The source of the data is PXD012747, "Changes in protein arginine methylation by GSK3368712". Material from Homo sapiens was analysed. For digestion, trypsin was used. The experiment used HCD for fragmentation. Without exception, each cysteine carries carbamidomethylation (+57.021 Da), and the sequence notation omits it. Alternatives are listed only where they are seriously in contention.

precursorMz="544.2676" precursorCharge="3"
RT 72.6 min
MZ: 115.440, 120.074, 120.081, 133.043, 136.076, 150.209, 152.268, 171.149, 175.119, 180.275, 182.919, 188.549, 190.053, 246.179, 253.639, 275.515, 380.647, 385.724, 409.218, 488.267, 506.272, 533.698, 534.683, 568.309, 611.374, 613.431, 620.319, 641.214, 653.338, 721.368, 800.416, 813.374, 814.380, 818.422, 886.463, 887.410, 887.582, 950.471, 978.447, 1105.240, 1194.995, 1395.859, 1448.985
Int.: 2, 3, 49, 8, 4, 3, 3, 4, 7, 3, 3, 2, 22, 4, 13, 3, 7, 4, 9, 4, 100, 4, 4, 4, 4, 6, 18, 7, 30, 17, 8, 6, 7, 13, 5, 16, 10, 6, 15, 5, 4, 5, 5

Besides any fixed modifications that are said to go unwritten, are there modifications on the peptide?
Yes. Mods: acetylation on the N-terminus, oxidation on M1 and methylation on R3.

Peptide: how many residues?
It contains 12 residues.

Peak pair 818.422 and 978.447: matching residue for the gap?
For a gap of 160.025, the match is cysteine (C) with carbamidomethylation, with residue mass 160.031.

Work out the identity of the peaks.
- y(1) +R, 175.119
- y(3) +SF, 409.218
- y(4) +P, 506.272
- y(4)(2+), 253.639
- y(5) +F, 653.338
- y(6) +C, 813.374
- y(11)(2+), 721.368
- b(1) +[+42.0106]-M[+15.9949], 190.053
- b(4) +LR[+14.0157]F, 620.319
- b(6) +PT, 818.422
- b(7) +C, 978.447
- y(4)-H2O, 488.267
- b(6)-H2O, 800.416
- imm(F), 120.081
- imm(C(cam)), 133.043

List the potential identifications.
[+42.0106]-M[+15.9949]LR[+14.0157]FPTCFPSFR
Est. probability: 0.99

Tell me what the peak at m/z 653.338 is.
The m/z 653.338 peak is y(5), meaning the last 5 residues (FPSFR), charge 1+.

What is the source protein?
Anaphase-promoting complex subunit 4 (ANAPC4, Q9UJX5), residues 1 to 12.

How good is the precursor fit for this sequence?
theoretical_mz=544.2671; error=+0.8 ppm.